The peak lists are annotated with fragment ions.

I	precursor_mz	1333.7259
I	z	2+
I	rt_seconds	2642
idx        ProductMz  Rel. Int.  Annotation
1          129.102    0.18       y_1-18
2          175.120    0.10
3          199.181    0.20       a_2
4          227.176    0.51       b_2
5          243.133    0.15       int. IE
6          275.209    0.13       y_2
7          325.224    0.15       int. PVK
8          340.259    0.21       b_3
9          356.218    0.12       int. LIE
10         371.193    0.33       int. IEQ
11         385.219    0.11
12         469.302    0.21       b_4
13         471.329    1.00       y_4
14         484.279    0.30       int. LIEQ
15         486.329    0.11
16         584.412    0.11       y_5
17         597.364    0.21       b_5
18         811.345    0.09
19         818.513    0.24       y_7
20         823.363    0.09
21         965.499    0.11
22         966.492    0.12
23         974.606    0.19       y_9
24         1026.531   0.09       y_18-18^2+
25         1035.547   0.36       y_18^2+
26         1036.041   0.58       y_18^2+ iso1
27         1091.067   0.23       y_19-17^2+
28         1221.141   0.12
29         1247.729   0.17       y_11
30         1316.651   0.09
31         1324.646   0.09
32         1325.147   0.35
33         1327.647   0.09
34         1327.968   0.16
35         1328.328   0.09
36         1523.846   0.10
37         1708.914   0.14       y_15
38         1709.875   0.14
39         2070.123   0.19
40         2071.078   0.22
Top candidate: ILIEQPYTGEFQSWGVSFIPVKK
Probability correct: 90%
Alternative assignments: nothing close
PTMs: none
Error: +8.1 ppm
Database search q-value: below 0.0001
Neutral mass: 2665.437 Da

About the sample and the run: Organism: Akkermansia muciniphila ATCC BAA-835. Conditions of this sample: strain: MucT (ATCC BAA-835); material: cells; medium: basal medium; treatment: vehicle control; time: 21 h. Protein cleavage by trypsin. Spectra were acquired by HCD fragmentation; the instrument was Orbitrap Exploris 480.